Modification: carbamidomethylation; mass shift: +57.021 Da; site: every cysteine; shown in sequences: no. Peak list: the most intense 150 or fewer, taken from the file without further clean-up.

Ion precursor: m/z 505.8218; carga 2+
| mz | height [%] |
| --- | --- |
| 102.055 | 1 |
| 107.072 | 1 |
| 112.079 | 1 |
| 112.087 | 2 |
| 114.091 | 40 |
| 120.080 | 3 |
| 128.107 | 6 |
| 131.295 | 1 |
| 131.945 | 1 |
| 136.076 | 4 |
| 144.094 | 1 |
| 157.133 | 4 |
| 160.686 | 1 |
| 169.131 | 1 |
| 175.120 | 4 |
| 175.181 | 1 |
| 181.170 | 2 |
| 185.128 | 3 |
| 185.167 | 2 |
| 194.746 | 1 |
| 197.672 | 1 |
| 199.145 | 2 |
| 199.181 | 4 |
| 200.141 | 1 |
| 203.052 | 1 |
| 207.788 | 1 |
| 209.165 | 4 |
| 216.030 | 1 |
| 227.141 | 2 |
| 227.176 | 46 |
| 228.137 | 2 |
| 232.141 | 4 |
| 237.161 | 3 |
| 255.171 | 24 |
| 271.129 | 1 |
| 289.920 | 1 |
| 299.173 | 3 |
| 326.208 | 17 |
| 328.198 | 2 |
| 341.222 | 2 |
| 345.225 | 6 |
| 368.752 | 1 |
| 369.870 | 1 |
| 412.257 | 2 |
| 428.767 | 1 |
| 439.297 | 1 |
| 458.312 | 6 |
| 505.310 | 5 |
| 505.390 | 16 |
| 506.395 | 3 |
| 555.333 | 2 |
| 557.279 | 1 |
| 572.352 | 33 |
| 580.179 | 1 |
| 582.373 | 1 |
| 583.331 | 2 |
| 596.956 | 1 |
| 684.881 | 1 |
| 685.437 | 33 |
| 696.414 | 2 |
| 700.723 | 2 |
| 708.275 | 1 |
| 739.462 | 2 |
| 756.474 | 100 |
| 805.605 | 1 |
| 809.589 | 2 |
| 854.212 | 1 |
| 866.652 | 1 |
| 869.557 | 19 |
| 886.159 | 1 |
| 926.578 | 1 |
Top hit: [+42.0106]-VLAINILGR
Reliability: very high
PTMs: acetylation on the N-terminus | Formula: C46H83N13O12 | Calculated monoisotopic mass: 1009.6284 Da | Intensity explained: 79% | Observed mass: 1009.629 Da | Residues whose order the peaks leave open: none
Interpreted peaks:
112.09  imm(R-NH3)
114.09  a1
157.13  LA-CO internal
175.12  y1
185.13  LA internal
200.14  IN-CO internal
227.18  a2
228.14  IN internal
232.14  y2
237.16  b2-H2O
255.17  b2
299.17  AIN internal
326.21  b3
328.20  y3-NH3
341.22  INI internal
345.23  y3
412.26  LAIN internal
439.30  b4
458.31  y4
572.35  y5
685.44  y6
756.47  y7
869.56  y8

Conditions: Sample species: Homo sapiens. Enzyme used for proteolysis: trypsin. The data were collected using HCD fragmentation.